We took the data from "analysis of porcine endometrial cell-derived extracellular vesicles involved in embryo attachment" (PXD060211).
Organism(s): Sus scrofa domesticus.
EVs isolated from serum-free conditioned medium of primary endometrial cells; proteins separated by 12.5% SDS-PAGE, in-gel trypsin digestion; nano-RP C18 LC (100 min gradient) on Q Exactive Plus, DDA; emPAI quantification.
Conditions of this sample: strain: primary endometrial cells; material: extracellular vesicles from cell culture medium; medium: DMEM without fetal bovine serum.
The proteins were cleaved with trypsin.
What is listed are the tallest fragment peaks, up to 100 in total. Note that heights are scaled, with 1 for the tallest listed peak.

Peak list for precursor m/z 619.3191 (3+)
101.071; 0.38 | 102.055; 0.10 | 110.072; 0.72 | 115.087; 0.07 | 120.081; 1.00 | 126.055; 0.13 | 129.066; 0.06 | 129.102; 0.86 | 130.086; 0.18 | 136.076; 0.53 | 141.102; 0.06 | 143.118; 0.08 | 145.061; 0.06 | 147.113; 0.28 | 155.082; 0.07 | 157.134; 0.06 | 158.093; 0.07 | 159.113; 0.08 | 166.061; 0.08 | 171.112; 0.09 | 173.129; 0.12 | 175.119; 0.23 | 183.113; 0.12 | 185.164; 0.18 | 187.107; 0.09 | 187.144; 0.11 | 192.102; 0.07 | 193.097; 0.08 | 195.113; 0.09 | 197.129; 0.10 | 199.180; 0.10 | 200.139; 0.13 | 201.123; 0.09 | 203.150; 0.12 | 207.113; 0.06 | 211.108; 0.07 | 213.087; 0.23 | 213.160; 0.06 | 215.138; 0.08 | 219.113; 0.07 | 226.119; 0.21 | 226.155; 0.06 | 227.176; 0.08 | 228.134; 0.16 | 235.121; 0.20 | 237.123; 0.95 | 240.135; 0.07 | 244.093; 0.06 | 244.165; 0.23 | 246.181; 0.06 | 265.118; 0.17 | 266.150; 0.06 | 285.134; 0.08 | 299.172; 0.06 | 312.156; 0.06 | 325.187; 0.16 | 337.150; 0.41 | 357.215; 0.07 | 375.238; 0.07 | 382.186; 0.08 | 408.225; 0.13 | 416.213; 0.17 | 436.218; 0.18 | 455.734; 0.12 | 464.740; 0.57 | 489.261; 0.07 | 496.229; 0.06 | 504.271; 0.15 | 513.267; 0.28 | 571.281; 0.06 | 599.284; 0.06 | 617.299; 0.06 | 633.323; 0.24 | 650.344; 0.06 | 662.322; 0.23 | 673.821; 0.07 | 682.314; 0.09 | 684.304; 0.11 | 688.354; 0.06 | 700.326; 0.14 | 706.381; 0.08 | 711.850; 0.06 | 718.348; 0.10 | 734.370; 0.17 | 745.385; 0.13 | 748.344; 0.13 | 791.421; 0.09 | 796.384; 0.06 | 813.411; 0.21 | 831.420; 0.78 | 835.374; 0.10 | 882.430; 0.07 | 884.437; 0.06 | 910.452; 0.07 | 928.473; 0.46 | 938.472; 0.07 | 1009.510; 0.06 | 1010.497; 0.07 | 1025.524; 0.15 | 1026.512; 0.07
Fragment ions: 175.119 (y1); 375.238 (y3); 504.271 (y4); 633.323 (y5); 734.370 (y6); 416.213 (y7^2); 464.740 (y8^2); 513.267 (y9^2); 617.299 (b5); 718.348 (b6); 831.420 (b7); 928.473 (b8); 1025.524 (b9); 158.093 (y1-NH3); 455.734 (y8-H2O^2); 337.150 (b3-H2O); 436.218 (b4-H2O); 599.284 (b5-H2O); 700.326 (b6-H2O); 813.411 (b7-H2O); 910.452 (b8-H2O); 102.055 (a1); 325.187 (internal PQV); 101.071 (imm(Q)); 136.076 (imm(Y))
Plausible peptides:
  EPQVYTLPPPTEELSR 0.99
Mods: none | Chemical formula: C83H130N20O28 | Monoisotopic mass: 1854.9363 Da | Mass error: -0.5 ppm | Bond coverage: 10 of 15 | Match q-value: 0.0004 | Precursor neutral mass: 1854.935 Da | Residues the ladder does not order: E1-Y5, L14-S15